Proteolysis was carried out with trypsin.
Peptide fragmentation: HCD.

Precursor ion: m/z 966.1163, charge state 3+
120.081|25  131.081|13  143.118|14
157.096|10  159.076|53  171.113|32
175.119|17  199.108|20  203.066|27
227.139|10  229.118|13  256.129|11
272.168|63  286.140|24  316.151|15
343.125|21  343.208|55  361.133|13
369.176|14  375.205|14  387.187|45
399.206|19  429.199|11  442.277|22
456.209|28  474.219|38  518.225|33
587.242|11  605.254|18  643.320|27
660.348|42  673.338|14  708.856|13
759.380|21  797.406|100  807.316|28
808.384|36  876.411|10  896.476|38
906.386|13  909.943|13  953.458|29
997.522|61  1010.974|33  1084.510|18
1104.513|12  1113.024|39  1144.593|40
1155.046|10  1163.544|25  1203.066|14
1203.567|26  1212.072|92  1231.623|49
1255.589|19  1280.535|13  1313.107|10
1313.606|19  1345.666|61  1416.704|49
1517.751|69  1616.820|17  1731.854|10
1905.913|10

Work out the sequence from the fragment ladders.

The 3+ precursor at m/z 966.1163 corresponds to a neutral mass of 2895.327 Da.

Here is the y series, read from the C-terminus and starting from water plus a proton (19.018):
y1 175.119: +156.101 = R
y3 343.208: +168.089 = possibly A + P
y4 442.277: +99.069 = V
y 660.348: +218.071 = possibly A + M(+15.99), or M + S
y 797.406: +137.058 = H
y 896.476: +99.070 = V
y 997.522: +101.046 = T
y 1144.593: +147.071 = F
y 1231.623: +87.030 = S
y 1345.666: +114.043 = N
y 1416.704: +71.038 = A
y 1517.751: +101.047 = T
y 1616.820: +99.069 = V
y 1731.854: +115.034 = D
y 1905.913: +174.059 = possibly A + C, or S + S
Delta mass, final y ion to intact peptide (MH+): 990.42 = a gap, left open

In the b series, reading runs from the N-terminus and begins at a proton (1.007):
b2 159.076: +158.069 = possibly A + S, or G + T
b4 387.187: +228.111 = possibly D + L/I, or E + V, or M + P
b5 474.219: +87.032 = S
b 876.411: +402.192 = a gap, left open
b 1280.535: +404.124 = a gap, left open

Given the precursor mass, the b ion at 876.411 and the y ion at 1905.913 break bonds that are 115.02 apart: D

Together the steps give [158.069][228.111]S[402.192]D[174.059]DVTANSFTVH[218.071]V[168.089]R, with each open stretch written as its mass.

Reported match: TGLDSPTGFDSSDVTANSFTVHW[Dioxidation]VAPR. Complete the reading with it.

TG accounts for the 158.069 gap (calc. 158.069).
LD accounts for the 228.111 gap (calc. 228.111).
PTGF accounts for the 402.192 gap (calc. 402.190).
SS accounts for the 174.059 gap (calc. 174.064).
W[Dioxidation] accounts for the 218.071 gap (calc. 218.069).
AP accounts for the 168.089 gap (calc. 168.090).
Total: 2895.331 Da calculated, 2895.327 Da from the precursor.

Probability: 0.90
Marked peaks:
120.081 imm F
131.081 a(2)
143.118 internal GL-CO
159.076 b(2)
171.113 internal GL
175.119 y(1)
199.108 internal PT
203.066 internal DS
229.118 internal LD
256.129 internal PTG
286.140 internal GLD
316.151 internal LDS
343.208 y(3)
369.176 b(4)-H2O
387.187 b(4)
399.206 y(6) 2+
442.277 y(4)
456.209 b(5)-H2O
474.219 b(5)
518.225 internal PTGFD
605.254 internal PTGFDS
643.320 y(5)-NH3
660.348 y(5)
673.338 y(11) 2+
708.856 y(12) 2+
759.380 y(13) 2+
797.406 y(6)
876.411 b(9)
896.476 y(7)
909.943 y(16) 2+
953.458 y(17) 2+
997.522 y(8)
1010.974 y(18) 2+
1084.510 y(19) 2+
1104.513 y(20)-NH3 2+
1113.024 y(20) 2+
1144.593 y(9)
1163.544 y(21) 2+
1203.066 y(22)-H2O 2+
1203.567 y(22)-H2O 2+ isotope
1212.072 y(22) 2+
1231.623 y(10)
1255.589 y(23) 2+
1280.535 b(13)
1345.666 y(11)
1416.704 y(12)
1517.751 y(13)
1616.820 y(14)
1731.854 y(15)
1905.913 y(17)